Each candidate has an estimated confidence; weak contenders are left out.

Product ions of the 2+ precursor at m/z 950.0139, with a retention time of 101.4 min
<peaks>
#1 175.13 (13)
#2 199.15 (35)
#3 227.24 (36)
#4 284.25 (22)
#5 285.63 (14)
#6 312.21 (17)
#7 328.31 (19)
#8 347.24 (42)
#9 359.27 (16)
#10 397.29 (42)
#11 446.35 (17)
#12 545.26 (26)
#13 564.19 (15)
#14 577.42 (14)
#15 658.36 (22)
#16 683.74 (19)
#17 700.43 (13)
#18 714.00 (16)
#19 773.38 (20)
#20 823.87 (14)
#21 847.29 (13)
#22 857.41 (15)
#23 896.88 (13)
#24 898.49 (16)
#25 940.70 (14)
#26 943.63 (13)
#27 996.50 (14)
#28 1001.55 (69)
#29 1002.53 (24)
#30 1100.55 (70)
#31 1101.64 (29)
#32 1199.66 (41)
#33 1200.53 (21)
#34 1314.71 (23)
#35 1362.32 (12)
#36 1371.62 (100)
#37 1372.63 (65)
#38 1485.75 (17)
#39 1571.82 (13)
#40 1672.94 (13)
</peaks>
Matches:
1. LITSIGDVVNNDIVVGDR, 0.99
Modifications: none
Elemental formula: C81H139N23O29
Mass error: +1.2 ppm
Backbone bonds with an ion: 13 of 17
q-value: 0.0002
Protein's organism: Danio rerio
Order not fixed by the main ion series: S4-I5, G16-D17
Fragment matches:
ion	m/z
y(1)	175.13
a(2)	199.15
b(2)	227.24
b(3)	328.31
y(3)	347.24
b(4)-H2O	397.29
y(4)	446.35
y(5)	545.26
y(6)	658.36
b(7)	700.43
y(7)	773.38
b(9)	898.49
y(9)	1001.55
y(9) iso1	1002.53
y(10)	1100.55
y(10) iso1	1101.64
y(11)	1199.66
y(11) iso1	1200.53
y(12)	1314.71
y(13)	1371.62
y(13) iso1	1372.63
y(15)	1571.82
y(16)	1672.94

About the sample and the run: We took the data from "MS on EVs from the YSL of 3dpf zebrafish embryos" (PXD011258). Taxon: Danio rerio. Sample details: material: extracellular vesicles. The proteins had been digested by trypsin. MS/MS on LTQ Orbitrap, fragmentation by HCD. MS2 resolution: low (0.5 m/z tolerance).